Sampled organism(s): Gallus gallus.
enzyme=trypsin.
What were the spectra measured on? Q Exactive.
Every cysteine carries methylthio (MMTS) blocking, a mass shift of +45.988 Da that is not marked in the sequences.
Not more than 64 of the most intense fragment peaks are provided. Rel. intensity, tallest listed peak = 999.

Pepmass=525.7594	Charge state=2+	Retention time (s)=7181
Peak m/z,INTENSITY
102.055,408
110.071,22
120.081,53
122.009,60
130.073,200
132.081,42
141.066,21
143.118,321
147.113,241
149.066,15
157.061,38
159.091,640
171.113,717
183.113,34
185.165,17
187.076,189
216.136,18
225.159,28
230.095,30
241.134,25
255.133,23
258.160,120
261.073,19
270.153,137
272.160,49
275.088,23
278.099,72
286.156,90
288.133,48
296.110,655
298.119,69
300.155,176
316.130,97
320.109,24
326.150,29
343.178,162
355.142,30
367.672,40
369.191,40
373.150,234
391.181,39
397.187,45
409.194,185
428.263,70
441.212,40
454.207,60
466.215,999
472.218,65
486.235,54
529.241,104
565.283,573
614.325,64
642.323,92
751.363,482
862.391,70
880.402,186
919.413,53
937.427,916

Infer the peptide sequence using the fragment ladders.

Neutral precursor mass: 1049.504 Da, from m/z 525.7594 at charge 2+.

y series from the C-terminal end, starting value H2O + H+ (19.018):
y1 147.113: +128.095 = K
y2 296.110: +148.997 = C(+45.99)
y3 409.194: +113.084 = L/I
y4 466.215: +57.021 = G
y5 565.283: +99.068 = V
y6 751.363: +186.080 = W
y7 880.402: +129.039 = E
y8 937.427: +57.025 = G
From the final y ion to the full peptide (MH+): 113.08 = L/I

b-ion ladder, read starting at the N-terminus, from a single proton (1.007):
b2 171.113: +170.106 = a gap, perhaps A + V, or G + L/I
b3 300.155: +129.042 = E
b4 486.235: +186.080 = W
b? 642.323: +156.088 = a gap, perhaps R, or G + V
What remains between the final b ion and the whole peptide (MH+, less water)? 390.18 = unidentified residues

LGEWVGLCK, calculated mass 1049.504 Da, is the peptide that was matched. The steps do not tell L from I, so the letters chosen there are not shown by the ladders.

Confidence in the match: 99%
What each peak is:
ion	m/z
y1	147.11
y2	296.11
y3	409.19
y4	466.22
y5	565.28
y6	751.36
y7	880.40
y8	937.43
b2	171.11
b3	300.16
b4	486.24
b6	642.32
y2-H2O	278.10
y3-H2O	391.18
y6-NH3^2+	367.67
y7-H2O	862.39
y8-H2O	919.41
a2	143.12
a3	272.16
int WV-CO	258.16
int WV	286.16
int EW-CO	288.13
int EW-H2O	298.12
int EW	316.13
int GLC	320.11
int WVG	343.18
int GEW-H2O	355.14
int GEW	373.15
int GEWV	472.22
Imm-E	102.06
Imm-W	159.09